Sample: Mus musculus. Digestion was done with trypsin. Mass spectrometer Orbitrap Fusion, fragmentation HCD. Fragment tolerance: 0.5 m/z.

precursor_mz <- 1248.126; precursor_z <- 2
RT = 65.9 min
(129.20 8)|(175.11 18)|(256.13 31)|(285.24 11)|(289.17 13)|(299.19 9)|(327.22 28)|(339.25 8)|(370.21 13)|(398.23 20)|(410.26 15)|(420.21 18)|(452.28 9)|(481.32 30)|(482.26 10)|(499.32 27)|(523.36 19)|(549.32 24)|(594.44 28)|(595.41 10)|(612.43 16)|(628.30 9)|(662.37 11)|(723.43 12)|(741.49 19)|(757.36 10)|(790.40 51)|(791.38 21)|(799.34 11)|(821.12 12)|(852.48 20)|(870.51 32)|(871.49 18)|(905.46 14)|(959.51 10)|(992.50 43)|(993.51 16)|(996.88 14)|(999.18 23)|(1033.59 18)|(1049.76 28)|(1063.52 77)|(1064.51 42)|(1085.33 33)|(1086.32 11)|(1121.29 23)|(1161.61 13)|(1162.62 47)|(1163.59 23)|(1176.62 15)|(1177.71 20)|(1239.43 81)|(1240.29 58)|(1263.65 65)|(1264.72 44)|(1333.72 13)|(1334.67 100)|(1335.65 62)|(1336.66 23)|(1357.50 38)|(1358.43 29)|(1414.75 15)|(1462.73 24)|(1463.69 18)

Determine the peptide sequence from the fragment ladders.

Precursor m/z 1248.126 at 2+ works out to 2494.237 Da neutral mass.

We read the y series from the C-terminus, starting from water plus a proton (19.018):
y1 175.11: +156.09 = R
y2 289.17: +114.06 = N
y3 420.21: +131.04 = M
y4 549.32: +129.11 = E
y5 662.37: +113.05 = L/I
y6 790.40: +128.03 = K/Q
y7 905.46: +115.06 = D
y8 992.50: +87.04 = S
y9 1063.52: +71.02 = A
y10 1162.62: +99.10 = V
y11 1263.65: +101.03 = T
y12 1334.67: +71.02 = A
y13 1462.73: +128.06 = K/Q
Intact peptide (MH+) less the final y ion: 1032.51 = unidentified residues

Series: b; read from: N-terminus; start: a proton (1.007):
b(n) 256.13: +255.12 = a gap (could be R + V, in either order)
b(n) 327.22: +71.09 = A
b(n) 398.23: +71.01 = A
b(n) 499.32: +101.09 = T
b(n) 612.43: +113.11 = L/I
b(n) 741.49: +129.06 = E
b(n) 870.51: +129.02 = E
b(n) 1033.59: +163.08 = Y
b(n) 1161.61: +128.02 = K/Q
b(n) 1333.72: +172.11 = a gap (could be A + T, or D + G, in either order)

From these steps alone: {255.12}AATLEEY(K/Q)ATVASD(K/Q)LEMNR. L stands for leucine or isoleucine, which have the same mass.

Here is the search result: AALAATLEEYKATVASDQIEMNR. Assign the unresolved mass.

- AAL: calculated 255.158, observed 255.12
The whole peptide comes to 2494.237 Da, against 2494.237 measured.

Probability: 0.99
Peak labels:
- y1+, 175.11
- b3+, 256.13
- y2+, 289.17
- a4+, 299.19
- b4+, 327.22
- a5+, 370.21
- b5+, 398.23
- y3+, 420.21
- b6-H2O+, 481.32
- b6-H2O+ iso1, 482.26
- b6+, 499.32
- y4+, 549.32
- b7-H2O+, 594.44
- b7-H2O+ iso1, 595.41
- b7+, 612.43
- y5+, 662.37
- b8-H2O+, 723.43
- b8+, 741.49
- y6+, 790.40
- y6+ iso1, 791.38
- b9-H2O+, 852.48
- b9+, 870.51
- b9+ iso1, 871.49
- y7+, 905.46
- y8+, 992.50
- y8+ iso1, 993.51
- y17++, 999.18
- b10+, 1033.59
- y18++, 1049.76
- y9+, 1063.52
- y9+ iso1, 1064.51
- y19++, 1085.33
- b11+, 1161.61
- y10+, 1162.62
- y10+ iso1, 1163.59
- precursor-H2O++, 1239.43
- y11+, 1263.65
- y11+ iso1, 1264.72
- b13+, 1333.72
- y12+, 1334.67
- y12+ iso1, 1335.65
- b14-H2O+, 1414.75
- y13+, 1462.73
- y13+ iso1, 1463.69